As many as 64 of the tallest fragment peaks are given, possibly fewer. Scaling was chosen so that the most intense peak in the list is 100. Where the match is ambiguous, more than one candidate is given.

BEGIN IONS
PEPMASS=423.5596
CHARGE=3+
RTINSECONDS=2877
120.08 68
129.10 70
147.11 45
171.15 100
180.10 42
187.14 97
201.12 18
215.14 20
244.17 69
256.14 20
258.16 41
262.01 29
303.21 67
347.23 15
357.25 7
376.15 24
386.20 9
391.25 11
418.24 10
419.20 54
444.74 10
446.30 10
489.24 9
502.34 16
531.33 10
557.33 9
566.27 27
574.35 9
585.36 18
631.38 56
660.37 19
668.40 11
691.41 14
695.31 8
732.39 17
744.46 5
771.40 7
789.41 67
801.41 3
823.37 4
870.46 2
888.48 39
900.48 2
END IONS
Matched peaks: 129.10 y1-H2O | 120.08 immonium F | 419.20 b3 | 147.11 y1 | 566.27 b4 | 215.14 y4-NH3²⁺ | 347.23 y3 | 446.30 y4 | 557.33 y5-NH3 | 574.35 y5 | 695.31 b5 | 823.37 b6
Potential peptides: {"RFDFEQVTVK": 0.99}
Mods: none
Chemical formula: C58H89N15O17
Error: +0.7 ppm
Bond coverage: 6 of 9
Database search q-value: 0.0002
From protein: Microprocessor complex subunit DGCR8 (Dgcr8, Q9EQM6)
Location: 447-456
Order taken from the database: R1-D3, T8-V9

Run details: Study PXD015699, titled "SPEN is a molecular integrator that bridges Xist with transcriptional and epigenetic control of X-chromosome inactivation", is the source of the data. The sample material stems from Mus musculus. Proteins were cut into peptides with trypsin. Acquisition details: instrument Q Exactive HF-X, fragmentation HCD.